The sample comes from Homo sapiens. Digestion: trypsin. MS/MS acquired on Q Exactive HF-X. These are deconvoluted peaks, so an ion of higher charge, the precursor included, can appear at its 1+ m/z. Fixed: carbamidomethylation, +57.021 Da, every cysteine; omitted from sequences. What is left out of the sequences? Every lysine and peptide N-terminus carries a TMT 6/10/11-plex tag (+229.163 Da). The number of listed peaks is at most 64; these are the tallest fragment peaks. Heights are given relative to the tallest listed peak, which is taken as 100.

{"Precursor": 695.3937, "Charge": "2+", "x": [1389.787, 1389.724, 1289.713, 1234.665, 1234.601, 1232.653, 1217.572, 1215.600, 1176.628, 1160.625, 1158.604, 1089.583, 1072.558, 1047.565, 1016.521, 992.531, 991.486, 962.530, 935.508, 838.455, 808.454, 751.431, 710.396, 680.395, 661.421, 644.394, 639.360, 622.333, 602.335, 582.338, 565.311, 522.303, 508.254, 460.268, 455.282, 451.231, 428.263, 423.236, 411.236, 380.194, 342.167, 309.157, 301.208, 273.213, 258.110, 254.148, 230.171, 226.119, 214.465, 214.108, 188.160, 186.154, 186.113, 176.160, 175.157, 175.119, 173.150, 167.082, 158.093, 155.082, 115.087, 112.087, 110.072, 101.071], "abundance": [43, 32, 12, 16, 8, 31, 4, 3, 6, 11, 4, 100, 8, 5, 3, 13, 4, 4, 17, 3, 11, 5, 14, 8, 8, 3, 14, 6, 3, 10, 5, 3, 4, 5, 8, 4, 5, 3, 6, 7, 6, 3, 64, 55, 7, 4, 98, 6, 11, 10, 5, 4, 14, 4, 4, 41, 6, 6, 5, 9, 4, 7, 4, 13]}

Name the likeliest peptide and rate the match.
{"APGPQAGPGPGVR": 0.99}

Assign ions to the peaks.
101.07  Imm-Q
112.09  Imm-R-NH3
155.08  internal PG
158.09  y1-NH3
175.12  y1
226.12  internal PQ
230.17  tag ion
273.21  a1
301.21  b1
309.16  internal GPGP
380.19  internal PGPQ
411.24  y4-NH3
428.26  y4
451.23  internal PGPQA
455.28  b3
508.25  internal PGPQAG
565.31  y6-NH3
582.34  y6
622.33  y7-NH3
639.36  y7
680.40  b5
710.40  y8
751.43  b6
808.45  b7
838.46  y9
935.51  y10
962.53  b9
992.53  y11
1072.56  y12-NH3
1089.58  y12
1389.79  prec

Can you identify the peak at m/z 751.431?
The ion at m/z 751.431 is b6, corresponding to the first 6 residues (APGPQA), charge 1+.

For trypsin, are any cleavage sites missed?
Missed sites: 0.